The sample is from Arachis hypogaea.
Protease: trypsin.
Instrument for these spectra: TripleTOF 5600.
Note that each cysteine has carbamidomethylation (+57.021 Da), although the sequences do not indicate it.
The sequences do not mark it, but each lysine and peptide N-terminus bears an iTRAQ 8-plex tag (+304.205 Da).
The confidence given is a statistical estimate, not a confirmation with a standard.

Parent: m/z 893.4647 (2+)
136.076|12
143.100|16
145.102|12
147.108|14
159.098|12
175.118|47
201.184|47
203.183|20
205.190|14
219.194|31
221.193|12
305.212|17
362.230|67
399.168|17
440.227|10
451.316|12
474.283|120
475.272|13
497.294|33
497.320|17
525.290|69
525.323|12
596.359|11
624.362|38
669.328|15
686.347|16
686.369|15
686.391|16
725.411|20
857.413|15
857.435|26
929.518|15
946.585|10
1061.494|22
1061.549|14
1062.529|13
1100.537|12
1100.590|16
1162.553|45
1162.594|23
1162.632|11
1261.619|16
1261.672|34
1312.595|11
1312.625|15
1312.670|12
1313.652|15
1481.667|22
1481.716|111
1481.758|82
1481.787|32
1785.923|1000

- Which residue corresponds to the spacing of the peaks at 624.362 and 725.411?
  Observed 101.049, residue mass 101.048, matched to threonine (T).

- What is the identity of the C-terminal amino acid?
  Arginine, i.e. R.

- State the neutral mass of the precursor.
  The expression (m/z − 1.00728) × 2 evaluates to 1784.915 Da.

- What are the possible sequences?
  GYVTGFGNPDWLR (prob. 99%)

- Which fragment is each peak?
  136.076 [Y immonium], 175.118 [y1], 305.212 [cleaved tag], 362.230 [b1], 474.283 [y3], 497.294 [a2], 525.290 [b2], 596.359 [a3], 624.362 [b3], 669.328 [y5-NH3], 686.369 [y5], 725.411 [b4], 857.435 [y7], 929.518 [b6], 1061.494 [y9], 1162.553 [y10], 1261.619 [y11], 1312.625 [b10], 1481.716 [b11-NH3]